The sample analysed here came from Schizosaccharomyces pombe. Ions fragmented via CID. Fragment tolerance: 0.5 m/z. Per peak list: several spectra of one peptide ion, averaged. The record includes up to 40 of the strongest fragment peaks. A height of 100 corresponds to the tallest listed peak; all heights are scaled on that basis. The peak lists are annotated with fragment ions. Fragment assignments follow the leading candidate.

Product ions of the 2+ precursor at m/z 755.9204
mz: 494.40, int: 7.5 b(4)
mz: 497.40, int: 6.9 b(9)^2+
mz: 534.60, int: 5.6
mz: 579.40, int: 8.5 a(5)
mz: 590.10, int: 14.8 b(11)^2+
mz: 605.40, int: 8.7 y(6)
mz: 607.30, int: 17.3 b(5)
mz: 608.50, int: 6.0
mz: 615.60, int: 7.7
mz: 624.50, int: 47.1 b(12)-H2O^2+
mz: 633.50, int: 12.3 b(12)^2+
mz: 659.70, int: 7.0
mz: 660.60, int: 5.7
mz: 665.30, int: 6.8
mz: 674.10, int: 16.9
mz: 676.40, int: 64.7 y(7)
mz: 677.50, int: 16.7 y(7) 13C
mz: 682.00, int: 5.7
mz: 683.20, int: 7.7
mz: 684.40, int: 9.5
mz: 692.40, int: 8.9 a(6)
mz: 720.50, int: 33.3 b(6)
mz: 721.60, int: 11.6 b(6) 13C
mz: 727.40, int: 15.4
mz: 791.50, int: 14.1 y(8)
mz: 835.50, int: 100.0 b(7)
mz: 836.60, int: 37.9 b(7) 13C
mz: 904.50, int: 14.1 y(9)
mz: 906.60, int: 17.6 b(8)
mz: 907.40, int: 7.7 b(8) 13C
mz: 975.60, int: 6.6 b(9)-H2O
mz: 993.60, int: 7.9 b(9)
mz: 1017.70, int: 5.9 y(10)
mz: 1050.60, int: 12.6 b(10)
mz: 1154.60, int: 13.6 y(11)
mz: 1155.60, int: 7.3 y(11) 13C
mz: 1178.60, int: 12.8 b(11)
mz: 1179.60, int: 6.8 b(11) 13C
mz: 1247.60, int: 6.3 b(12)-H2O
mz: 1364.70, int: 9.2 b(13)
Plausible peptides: {"ISRHIIDASGQSVK": "confident"}
Molecular formula: C64H111N21O21
Share of listed intensity explained: 85%
Source protein: Protein psi1 (psi1, Q09912)
Residues the ladder does not order: I1-R3